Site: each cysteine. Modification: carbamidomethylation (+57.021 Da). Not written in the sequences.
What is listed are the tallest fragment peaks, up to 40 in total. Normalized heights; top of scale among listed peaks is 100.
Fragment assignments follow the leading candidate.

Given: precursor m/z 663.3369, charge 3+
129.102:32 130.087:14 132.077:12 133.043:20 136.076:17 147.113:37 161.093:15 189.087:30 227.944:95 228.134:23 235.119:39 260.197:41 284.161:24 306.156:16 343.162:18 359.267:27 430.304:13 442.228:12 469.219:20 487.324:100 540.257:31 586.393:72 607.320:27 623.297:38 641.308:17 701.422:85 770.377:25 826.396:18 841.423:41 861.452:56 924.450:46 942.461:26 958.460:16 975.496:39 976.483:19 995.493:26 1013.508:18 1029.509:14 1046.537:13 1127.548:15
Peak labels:
m/z 147.11: y(1)
m/z 260.20: y(2)
m/z 359.27: y(3)
m/z 430.30: y(4)
m/z 487.32: y(5)
m/z 586.39: y(6)
m/z 701.42: y(7)
m/z 861.45: y(8)
m/z 975.50: y(9)
m/z 1046.54: y(10)
m/z 189.09: b(2)
m/z 607.32: b(6)
m/z 770.38: b(7)
m/z 841.42: b(8)
m/z 942.46: b(9)
m/z 1013.51: b(10)
m/z 1127.55: b(11)
m/z 129.10: y(1)-H2O
m/z 130.09: y(1)-NH3
m/z 958.46: y(9)-NH3
m/z 1029.51: y(10)-NH3
m/z 284.16: b(3)-H2O
m/z 924.45: b(9)-H2O
m/z 995.49: b(10)-H2O
m/z 161.09: a(2)
m/z 228.13: internal VGA
m/z 235.12: internal PH
m/z 306.16: internal PHA
m/z 343.16: internal DVGA
m/z 469.22: internal PHAY
m/z 540.26: internal PHAYA
m/z 641.31: internal PHAYAT
m/z 133.04: immonium C(cam)
m/z 136.08: immonium Y
Peptide candidates:
  STIPHAYATANCDVGAVLK - almost certain
PTMs: only the fixed ones; Formula: C86H138N24O28S; Monoisotopic mass: 1986.9833 Da; Error: +2.8 ppm; Share of listed intensity explained: 84%; Measured neutral mass: 1986.989 Da

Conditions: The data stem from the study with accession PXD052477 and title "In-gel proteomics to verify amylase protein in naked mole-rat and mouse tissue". Species in the dataset: Mus musculus and Heterocephalus glaber. Peptides were generated by digestion with trypsin. Run on Orbitrap Exploris 480, fragmented with HCD.